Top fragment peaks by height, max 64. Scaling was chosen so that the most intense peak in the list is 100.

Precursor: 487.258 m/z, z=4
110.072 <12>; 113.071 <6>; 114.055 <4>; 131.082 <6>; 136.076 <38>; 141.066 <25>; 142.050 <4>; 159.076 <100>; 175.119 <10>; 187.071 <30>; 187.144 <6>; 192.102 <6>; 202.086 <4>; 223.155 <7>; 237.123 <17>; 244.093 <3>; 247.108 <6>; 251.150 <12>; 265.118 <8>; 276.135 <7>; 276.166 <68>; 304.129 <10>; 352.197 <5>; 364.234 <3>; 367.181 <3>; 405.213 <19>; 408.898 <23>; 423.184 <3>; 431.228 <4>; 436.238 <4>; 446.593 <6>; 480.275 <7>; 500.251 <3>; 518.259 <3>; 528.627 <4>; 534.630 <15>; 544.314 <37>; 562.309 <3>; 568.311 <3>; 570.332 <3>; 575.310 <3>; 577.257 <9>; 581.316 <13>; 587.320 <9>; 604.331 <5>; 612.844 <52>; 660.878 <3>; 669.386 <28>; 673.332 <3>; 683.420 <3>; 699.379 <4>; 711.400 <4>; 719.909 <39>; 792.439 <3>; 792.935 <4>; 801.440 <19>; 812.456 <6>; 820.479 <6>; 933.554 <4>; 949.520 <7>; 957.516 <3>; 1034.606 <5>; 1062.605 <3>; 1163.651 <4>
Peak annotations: 175.119 y1 +R, 276.166 y2 +T, 405.213 y3 +E, 577.257 y5 +GD, 367.181 y6++ +R, 431.228 y7++ +K, 544.314 y9++ +II, 612.844 y10++ +H, 408.898 y10+++, 669.386 y11++ +L, 446.593 y11+++, 719.909 y12++ +T, 480.275 y12+++, 801.440 y13++ +Y, 534.630 y13+++, 568.311 y14+++ +T, 587.320 y15+++ +G, 187.071 b2 +DA, 244.093 b3 +G, 957.516 y8-NH3, 604.331 y10-NH3++, 660.878 y11-NH3++, 711.400 y12-NH3++, 792.439 y13-H2O++, 792.935 y13-NH3++, 159.076 a2, 223.155 int(LH-CO), 237.123 int(TY-CO), 247.108 int(TY-H2O), 251.150 int(LH), 265.118 int(TY), 352.197 int(TLH), 364.234 int(LHI), 423.184 int(GTYT), 110.072 imm(H), 136.076 imm(Y)
Hits:
- DAGTYTLHIIKRGDETR (prob. 99%)
Elemental formula: C83H136N26O28
From protein: Pregnancy-specific beta-1-glycoprotein 9 (PSG9, Q00887)
Observed mass: 1945.003 Da
Order taken from the database: D1-A2, G13-D14

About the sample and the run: The sample material stems from Homo sapiens. The digestion used trypsin. Which fragmentation method? HCD.